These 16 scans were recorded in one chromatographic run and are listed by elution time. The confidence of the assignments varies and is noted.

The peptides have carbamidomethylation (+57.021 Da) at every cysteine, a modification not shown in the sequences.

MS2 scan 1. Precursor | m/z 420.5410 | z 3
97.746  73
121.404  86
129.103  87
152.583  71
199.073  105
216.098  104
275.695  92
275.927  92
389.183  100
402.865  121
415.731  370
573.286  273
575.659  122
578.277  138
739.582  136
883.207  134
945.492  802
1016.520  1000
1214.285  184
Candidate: NEADNGLRNTR
Confidence: 90%
Could also be: none found
Interpreted peaks: 415.731 [y7²⁺], 945.492 [y8 +D], 1016.520 [y9 +A], 573.286 [y10²⁺ +E], 216.098 [a2]

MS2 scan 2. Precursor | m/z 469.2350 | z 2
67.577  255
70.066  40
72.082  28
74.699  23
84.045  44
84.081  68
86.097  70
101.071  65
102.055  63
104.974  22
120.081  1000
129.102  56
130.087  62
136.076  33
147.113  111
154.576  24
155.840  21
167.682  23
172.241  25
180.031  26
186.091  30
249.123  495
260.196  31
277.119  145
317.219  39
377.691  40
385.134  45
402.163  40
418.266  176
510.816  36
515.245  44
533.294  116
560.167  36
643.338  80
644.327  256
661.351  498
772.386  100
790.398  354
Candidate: FEQDTGIK
Confidence: 99%
Could also be: none found
Interpreted peaks: 147.113 [y1 +K], 260.196 [y2 +I], 317.219 [y3 +G], 418.266 [y4 +T], 533.294 [y5 +D], 661.351 [y6 +Q], 790.398 [y7 +E], 277.119 [b2 +FE], 129.102 [y1-H2O], 130.087 [y1-NH3], 643.338 [y6-H2O], 644.327 [y6-NH3], 772.386 [y7-H2O], 249.123 [a2], 402.163 [internal-QDTG], 84.045 [imm. E-H2O], 84.081 [imm. K-NH3], 86.097 [imm. L/I], 101.071 [imm. Q], 102.055 [imm. E], 120.081 [imm. F]

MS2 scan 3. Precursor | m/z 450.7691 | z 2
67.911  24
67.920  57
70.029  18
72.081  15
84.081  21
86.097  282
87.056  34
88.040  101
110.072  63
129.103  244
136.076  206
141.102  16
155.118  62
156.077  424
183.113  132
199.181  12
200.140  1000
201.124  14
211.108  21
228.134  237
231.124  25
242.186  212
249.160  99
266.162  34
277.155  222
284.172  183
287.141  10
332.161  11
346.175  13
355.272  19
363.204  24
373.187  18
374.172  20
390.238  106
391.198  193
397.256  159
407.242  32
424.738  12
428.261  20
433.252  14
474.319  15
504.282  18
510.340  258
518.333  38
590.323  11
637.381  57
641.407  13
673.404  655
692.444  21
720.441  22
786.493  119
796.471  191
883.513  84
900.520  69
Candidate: NLYIIKH
Confidence: 99%
Could also be: none found
Interpreted peaks: 156.077 [y1 +H], 284.172 [y2 +K], 397.256 [y3 +I], 510.340 [y4 +I], 673.404 [y5 +Y], 786.493 [y6 +L], 228.134 [b2 +NL], 391.198 [b3 +Y], 504.282 [b4 +I], 266.162 [y2-H2O], 211.108 [b2-NH3], 373.187 [b3-H2O], 374.172 [b3-NH3], 87.056 [a1], 200.140 [a2], 363.204 [a3], 242.186 [internal-IK], 249.160 [internal-LY-CO], 277.155 [internal-LY], 355.272 [internal-IIK], 390.238 [internal-LYI], 518.333 [internal-YIIK], 84.081 [imm. K-NH3], 86.097 [imm. L/I], 110.072 [imm. H], 136.076 [imm. Y]

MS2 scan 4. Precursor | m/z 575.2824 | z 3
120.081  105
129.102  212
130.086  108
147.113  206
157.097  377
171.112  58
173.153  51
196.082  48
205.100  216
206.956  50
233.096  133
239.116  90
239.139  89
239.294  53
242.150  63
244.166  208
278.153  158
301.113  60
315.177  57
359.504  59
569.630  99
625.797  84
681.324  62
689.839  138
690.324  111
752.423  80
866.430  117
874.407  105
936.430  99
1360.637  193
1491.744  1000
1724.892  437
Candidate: TMLQNCIDRNTVMK
Confidence: 90%
Could also be: none found
Interpreted peaks: 147.113 [y1 +K], 278.153 [y2 +M], 625.797 [y10²⁺], 689.839 [y11²⁺ +Q], 1491.744 [y12 +L], 233.096 [b2 +TM], 129.102 [y1-H2O], 130.086 [y1-NH3], 1360.637 [y11-H2O], 681.324 [y11-NH3²⁺], 205.100 [a2], 242.150 [internal-LQ]

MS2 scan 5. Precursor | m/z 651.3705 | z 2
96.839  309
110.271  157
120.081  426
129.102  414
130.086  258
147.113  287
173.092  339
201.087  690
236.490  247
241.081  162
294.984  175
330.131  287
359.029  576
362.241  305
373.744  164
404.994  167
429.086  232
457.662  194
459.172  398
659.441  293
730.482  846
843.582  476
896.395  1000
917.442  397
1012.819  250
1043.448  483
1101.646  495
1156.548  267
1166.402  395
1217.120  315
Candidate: AEEEIAALISKK
Confidence: 99%
Could also be: none found
Interpreted peaks: 147.113 [y1 +K], 362.241 [y3 +SK], 659.441 [y6 +ALI], 730.482 [y7 +A], 1101.646 [y10 +EEI], 201.087 [b2 +AE], 330.131 [b3 +E], 459.172 [b4 +E], 129.102 [y1-H2O], 130.086 [y1-NH3], 173.092 [a2]

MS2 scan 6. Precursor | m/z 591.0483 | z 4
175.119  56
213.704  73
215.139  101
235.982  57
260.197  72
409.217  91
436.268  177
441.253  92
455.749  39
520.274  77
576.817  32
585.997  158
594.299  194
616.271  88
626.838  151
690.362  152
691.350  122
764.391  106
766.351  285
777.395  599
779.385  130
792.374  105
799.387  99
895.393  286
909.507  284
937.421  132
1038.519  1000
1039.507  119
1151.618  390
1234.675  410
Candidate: KGIHPNYVEITATCSCGNVIK
Confidence: 90%
Could also be: none found
Interpreted peaks: 260.197 [y2 +IK], 690.362 [y6], 777.395 [y7 +S], 937.421 [y8 +C], 436.268 [b4], 909.507 [b8], 1151.618 [b10 +EI], 626.838 [b11²⁺ +T], 1234.675 [b11-H2O], 215.139 [internal-IT]

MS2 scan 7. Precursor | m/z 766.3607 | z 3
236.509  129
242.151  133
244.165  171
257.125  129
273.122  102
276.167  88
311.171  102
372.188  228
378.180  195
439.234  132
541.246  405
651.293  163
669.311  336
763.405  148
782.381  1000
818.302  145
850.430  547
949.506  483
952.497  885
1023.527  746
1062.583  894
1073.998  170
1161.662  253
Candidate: GAQSLSADNMNNAAGILQYCAK
Confidence: 90%
Could also be: none found
Interpreted peaks: 378.180 [y3 +CAK], 541.246 [y4 +Y], 669.311 [y5 +Q], 782.381 [y6 +L], 952.497 [y8 +GI], 1023.527 [y9 +A], 257.125 [b3 +GAQ], 439.234 [b5-H2O], 242.151 [internal-LQ]
Probable second peptide in the scan: VNSAVLVSGDVMTLK, 2+, precursor 766.92. Ions: 372.188 [b4], 763.405 [y7], 850.430 [y8], 949.506 [y9], 1062.583 [y10], 1161.662 [y11]

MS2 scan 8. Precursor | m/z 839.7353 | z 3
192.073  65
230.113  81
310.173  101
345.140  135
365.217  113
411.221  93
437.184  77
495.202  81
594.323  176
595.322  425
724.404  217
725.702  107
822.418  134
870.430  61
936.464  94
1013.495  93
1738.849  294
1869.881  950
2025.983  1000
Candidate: TGADFGVMSGGGIRDSIEAGDITYK
Confidence: 90%
Could also be: none found
Interpreted peaks: 310.173 [y2 +YK], 411.221 [y3 +T], 1738.849 [y17], 1869.881 [y18 +M], 2025.983 [y20 +GV], 1013.495 [y20²⁺], 230.113 [b3 +TGA], 345.140 [b4 +D]

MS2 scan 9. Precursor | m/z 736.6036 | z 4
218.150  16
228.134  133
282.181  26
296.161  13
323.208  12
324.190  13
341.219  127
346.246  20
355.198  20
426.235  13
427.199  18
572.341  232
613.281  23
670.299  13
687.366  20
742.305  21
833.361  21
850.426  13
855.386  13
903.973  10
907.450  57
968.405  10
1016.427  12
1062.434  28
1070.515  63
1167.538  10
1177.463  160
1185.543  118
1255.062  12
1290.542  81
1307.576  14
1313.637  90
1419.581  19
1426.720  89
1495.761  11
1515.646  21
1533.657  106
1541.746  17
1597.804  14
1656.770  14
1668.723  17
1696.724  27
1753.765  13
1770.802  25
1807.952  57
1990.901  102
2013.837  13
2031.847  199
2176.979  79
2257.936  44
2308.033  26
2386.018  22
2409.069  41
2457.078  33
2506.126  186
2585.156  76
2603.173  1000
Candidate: NLIPPTMWGYNDDIKDYGYDPEKAK
Confidence: 99%
Could also be: none found
Interpreted peaks: 218.150 [y2 +AK], 346.246 [y3 +K], 572.341 [y5 +PE], 687.366 [y6 +D], 850.426 [y7 +Y], 907.450 [y8 +G], 1070.515 [y9 +Y], 1185.543 [y10 +D], 1313.637 [y11 +K], 1426.720 [y12 +I], 1541.746 [y13 +D], 1656.770 [y14 +D], 1770.802 [y15 +N], 1990.901 [y17 +GY], 2176.979 [y18 +W], 2308.033 [y19 +M], 2409.069 [y20 +T], 2506.126 [y21 +P], 2603.173 [y22 +P], 228.134 [b2 +NL], 341.219 [b3 +I], 1167.538 [y10-H2O], 2585.156 [y22-H2O], 323.208 [b3-H2O], 324.190 [b3-NH3], 296.161 [internal-PPT], 355.198 [internal-PEK], 426.235 [internal-PEKA], 427.199 [internal-PPTM], 613.281 [internal-PPTMW], 670.299 [internal-PPTMWG]

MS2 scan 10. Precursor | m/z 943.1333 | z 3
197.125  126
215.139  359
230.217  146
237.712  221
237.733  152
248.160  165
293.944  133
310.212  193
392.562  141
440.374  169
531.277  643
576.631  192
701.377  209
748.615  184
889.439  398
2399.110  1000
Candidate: LTITPETVNHALSSEDMVATWPADTK
Confidence: 60%
Could also be: none found
Interpreted peaks: 248.160 [y2 +TK], 531.277 [y5 +PAD], 889.439 [y8 +ATW], 2399.110 [y22], 215.139 [b2 +LT], 197.125 [b2-H2O], 310.212 [b3-H2O]

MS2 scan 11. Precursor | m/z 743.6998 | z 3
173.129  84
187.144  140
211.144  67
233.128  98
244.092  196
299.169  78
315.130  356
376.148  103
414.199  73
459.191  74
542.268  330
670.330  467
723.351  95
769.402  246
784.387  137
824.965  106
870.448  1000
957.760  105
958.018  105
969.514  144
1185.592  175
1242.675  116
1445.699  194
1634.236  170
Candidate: DQAVQLEPYDTVTVQGFYR
Confidence: 99%
Could also be: none found
Interpreted peaks: 670.330 [y5], 769.402 [y6 +V], 870.448 [y7 +T], 969.514 [y8 +V], 1185.592 [y10 +DT], 1445.699 [y12 +PY], 723.351 [y12²⁺], 244.092 [b2 +DQ], 315.130 [b3 +A], 414.199 [b4 +V], 542.268 [b5 +Q], 784.387 [b7 +LE], 299.169 [internal-QAV], 376.148 [internal-PYD]

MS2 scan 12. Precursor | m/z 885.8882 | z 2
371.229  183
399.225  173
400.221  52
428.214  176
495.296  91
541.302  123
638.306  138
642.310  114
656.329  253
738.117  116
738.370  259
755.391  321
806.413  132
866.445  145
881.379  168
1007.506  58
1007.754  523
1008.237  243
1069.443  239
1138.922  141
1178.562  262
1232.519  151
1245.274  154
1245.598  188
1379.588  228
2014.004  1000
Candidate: FMLFYGMSSESAMNR
Confidence: 90%
Could also be: none found
Interpreted peaks: 881.379 [y8], 1069.443 [y10 +GM], 1232.519 [y11 +Y], 1379.588 [y12 +F]

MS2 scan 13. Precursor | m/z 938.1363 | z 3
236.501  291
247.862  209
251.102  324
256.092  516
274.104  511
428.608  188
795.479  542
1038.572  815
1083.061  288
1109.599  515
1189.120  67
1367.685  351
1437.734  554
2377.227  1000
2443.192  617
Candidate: GTDYPDPVQAAFIAEQAGADGITVHLR
Confidence: 60%
Could also be: none found
Interpreted peaks: 795.479 [y7], 1038.572 [y10 +GAD], 1109.599 [y11 +A], 1437.734 [y14 +AEQ], 274.104 [b3 +GTD], 256.092 [b3-H2O]

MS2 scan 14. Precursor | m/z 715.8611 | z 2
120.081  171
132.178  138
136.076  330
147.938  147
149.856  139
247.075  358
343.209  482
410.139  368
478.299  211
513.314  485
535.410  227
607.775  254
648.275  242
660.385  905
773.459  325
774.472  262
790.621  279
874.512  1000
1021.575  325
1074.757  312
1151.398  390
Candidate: MDYFTLFGLPAR
Confidence: 99%
Could also be: none found
Interpreted peaks: 343.209 [y3 +PAR], 513.314 [y5 +GL], 660.385 [y6 +F], 773.459 [y7 +L], 874.512 [y8 +T], 1021.575 [y9 +F], 247.075 [b2 +MD], 410.139 [b3 +Y], 120.081 [imm. F], 136.076 [imm. Y]

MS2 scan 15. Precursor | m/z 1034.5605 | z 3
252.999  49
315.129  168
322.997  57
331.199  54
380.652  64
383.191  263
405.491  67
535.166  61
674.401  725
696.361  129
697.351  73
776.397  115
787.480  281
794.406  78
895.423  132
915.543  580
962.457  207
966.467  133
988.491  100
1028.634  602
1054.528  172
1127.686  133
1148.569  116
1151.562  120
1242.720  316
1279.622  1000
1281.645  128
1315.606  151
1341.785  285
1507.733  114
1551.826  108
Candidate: VITDVHEASQAQPVADVVDVIQLPAFLAR
Confidence: 90%
Could also be: none found
Interpreted peaks: 674.401 [y6], 787.480 [y7 +L], 915.543 [y8 +Q], 1028.634 [y9 +I], 1127.686 [y10 +V], 1242.720 [y11 +D], 1341.785 [y12 +V], 794.406 [b7], 1151.562 [b11], 1279.622 [b12 +Q], 776.397 [b7-H2O], 383.191 [internal-PVAD]

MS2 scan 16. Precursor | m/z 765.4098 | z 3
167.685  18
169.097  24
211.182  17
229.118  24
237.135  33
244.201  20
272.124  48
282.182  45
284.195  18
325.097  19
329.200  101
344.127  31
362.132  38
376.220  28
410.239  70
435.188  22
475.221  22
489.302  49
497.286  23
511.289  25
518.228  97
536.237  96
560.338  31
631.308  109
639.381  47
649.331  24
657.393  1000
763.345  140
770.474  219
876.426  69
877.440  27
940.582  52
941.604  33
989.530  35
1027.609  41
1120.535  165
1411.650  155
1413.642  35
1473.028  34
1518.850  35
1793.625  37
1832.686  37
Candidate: (pyro)-QSLYRLELIDPNDPQVIAAR
Confidence: 40%
Could also be: none found
Interpreted peaks: 657.393 [y6], 329.200 [y6²⁺], 631.308 [b5]

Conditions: Origin (species): Salmonella enterica subsp. enterica serovar Typhimurium str. 14028S. Late-log cells lysed in 9.3 M urea; DTT reduction, iodoacetamide alkylation, LysC/trypsin digestion; nano-LC on PepMap C18 (50 cm, 180 min gradient) with Q Exactive Plus, data-dependent MS/MS, label-free quantification. Recorded for this sample: strain: 14028s (NCTC 12023); genotype: wild type; material: whole cell lysate; treatment: growth temperature 20 °C; medium: LB medium. Protein digestion was performed with trypsin.